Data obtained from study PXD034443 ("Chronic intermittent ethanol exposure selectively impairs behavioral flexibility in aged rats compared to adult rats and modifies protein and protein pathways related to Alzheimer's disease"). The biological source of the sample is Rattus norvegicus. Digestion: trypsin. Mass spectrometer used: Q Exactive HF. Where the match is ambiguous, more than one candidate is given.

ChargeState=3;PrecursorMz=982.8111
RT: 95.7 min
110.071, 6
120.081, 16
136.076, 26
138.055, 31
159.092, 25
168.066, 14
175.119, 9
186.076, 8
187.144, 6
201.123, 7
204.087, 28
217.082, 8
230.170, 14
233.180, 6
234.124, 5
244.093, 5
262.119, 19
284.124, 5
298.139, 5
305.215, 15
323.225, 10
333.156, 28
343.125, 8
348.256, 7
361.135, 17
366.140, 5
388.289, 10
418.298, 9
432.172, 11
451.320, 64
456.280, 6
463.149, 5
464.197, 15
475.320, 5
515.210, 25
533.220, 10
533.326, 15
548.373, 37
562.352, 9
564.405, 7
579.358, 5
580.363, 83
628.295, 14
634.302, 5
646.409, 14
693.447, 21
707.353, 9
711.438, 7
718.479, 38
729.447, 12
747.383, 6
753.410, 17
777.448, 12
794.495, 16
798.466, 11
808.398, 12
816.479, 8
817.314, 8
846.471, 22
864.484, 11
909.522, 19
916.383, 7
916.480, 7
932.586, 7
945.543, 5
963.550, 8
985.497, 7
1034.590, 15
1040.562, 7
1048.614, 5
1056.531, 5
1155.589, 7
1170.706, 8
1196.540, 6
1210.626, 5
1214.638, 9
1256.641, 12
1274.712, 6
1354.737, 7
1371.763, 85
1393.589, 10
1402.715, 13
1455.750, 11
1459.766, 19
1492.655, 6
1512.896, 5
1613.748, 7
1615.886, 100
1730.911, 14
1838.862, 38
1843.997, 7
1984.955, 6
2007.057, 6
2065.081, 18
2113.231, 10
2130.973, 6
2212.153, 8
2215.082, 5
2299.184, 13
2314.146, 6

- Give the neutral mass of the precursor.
  Taking the proton mass 1.00728 off the m/z and then multiplying by 3 gives 2945.411 Da.

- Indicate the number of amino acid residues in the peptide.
  A total of 25 residues.

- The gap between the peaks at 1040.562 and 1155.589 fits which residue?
  Here the gap is 115.027, a match for aspartate (D) with its residue mass of 115.027.

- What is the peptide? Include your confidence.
  NFAMIGLGC[Carbamidomethyl]GEGGEVVVTDMDTIEK[TMTpro]
Confidence in the match: very strong

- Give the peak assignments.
  y2: 580.363
y1: 451.320
b3: 333.156
y3: 693.447
b2: 262.119
y5: 909.522
imm(F): 120.081
y4: 794.495
cleaved tag: 305.215
b4: 464.197
y8: 1256.641
b14: 1393.589
y2-H2O: 562.352
y7: 1155.589
y6: 1040.562
b15: 1492.655
b7: 747.383
int(GEG): 244.093
int(TDMD): 463.149
b6: 634.302
a2: 234.124

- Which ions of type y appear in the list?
  y1, y2, y3, y4, y5, y6, y7 and y8.